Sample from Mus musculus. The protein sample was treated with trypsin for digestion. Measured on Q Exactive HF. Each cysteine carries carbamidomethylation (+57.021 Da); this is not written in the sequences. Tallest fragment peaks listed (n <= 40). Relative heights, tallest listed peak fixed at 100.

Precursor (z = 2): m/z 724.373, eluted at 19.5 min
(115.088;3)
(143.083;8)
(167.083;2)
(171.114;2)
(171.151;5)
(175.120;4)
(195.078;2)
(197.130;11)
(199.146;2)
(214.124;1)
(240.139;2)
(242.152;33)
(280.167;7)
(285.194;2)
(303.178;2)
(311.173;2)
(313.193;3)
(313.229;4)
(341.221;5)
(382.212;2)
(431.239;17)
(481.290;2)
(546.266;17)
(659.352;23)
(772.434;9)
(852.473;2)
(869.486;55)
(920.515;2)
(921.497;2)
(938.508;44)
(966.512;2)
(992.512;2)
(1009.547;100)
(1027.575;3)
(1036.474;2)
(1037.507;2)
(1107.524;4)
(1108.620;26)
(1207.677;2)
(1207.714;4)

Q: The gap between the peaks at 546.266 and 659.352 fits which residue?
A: The gap equals 113.086 and corresponds to leucine or isoleucine (L/I), which has a residue mass of 113.084.

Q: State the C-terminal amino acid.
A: R = arginine.

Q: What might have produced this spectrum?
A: {"AAVVAS[Phospho]PLLDQQR": 0.99}

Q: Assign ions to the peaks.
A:
y1 175.120
y2 303.178
y3 431.239
y4 546.266
y5 659.352
y6 772.434
y7 869.486
y9 1107.524
b2 143.083
b3 242.152
b4 341.221
y7-NH3 852.473
y8-H3PO4 938.508
y9-H3PO4 1009.547
y10-H3PO4 1108.620
y11-H3PO4 1207.677
a2 115.088
int. AV 171.114
int. VV-CO 171.151
int. VV 199.146

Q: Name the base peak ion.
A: Identity of m/z 1009.547: y9-H3PO4 - the last 9 residues (ASPLLDQQR), charge 1+ after loss of phosphoric acid.

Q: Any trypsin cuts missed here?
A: None were missed.